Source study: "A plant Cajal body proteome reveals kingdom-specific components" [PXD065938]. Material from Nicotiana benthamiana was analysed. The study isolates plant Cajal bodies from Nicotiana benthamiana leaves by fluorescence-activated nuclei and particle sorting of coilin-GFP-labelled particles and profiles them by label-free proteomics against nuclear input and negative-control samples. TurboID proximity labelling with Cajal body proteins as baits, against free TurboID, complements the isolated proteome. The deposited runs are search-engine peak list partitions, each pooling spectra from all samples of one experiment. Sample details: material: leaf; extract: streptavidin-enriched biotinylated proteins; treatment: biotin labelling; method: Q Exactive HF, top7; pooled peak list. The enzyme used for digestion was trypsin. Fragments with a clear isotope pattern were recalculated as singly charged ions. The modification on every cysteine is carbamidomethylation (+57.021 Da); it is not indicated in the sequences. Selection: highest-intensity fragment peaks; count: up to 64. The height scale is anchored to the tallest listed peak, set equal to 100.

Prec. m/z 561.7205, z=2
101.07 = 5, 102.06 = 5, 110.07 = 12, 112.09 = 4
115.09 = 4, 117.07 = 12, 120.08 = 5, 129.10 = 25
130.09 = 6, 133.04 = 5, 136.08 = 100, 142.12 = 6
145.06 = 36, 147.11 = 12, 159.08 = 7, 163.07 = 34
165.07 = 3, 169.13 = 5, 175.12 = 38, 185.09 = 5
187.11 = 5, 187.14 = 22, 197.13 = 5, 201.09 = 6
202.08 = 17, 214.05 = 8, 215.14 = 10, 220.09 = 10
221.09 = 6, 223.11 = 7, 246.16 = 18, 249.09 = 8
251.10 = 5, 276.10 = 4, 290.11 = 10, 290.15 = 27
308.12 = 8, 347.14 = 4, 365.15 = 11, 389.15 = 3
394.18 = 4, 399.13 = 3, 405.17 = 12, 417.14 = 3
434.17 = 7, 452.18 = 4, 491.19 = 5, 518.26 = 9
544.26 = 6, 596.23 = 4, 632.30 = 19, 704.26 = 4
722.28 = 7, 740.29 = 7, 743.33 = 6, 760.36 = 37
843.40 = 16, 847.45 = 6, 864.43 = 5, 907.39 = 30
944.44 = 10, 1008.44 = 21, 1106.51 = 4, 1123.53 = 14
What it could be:
1. GSYGSGGSSYGSG 99%
Mods: none
Matched intensity: 36%
Backbone bonds with an ion: 7 of 12
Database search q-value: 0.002
Protein match: Keratin, type II cytoskeletal 1 (KRT1, P04264)
Residues: 550-562
Termini: one end was not made by the enzyme
Identified fragments: 163.07 y2, 220.09 y3, 145.06 b2, 308.12 b3, 365.15 b4, 452.18 b5, 740.29 b9, 202.08 y3-H2O, 596.23 y7-H2O, 290.11 b3-H2O, 347.14 b4-H2O, 434.17 b5-H2O, 491.19 b6-H2O, 722.28 b9-H2O, 117.07 a2, 136.08 Y immonium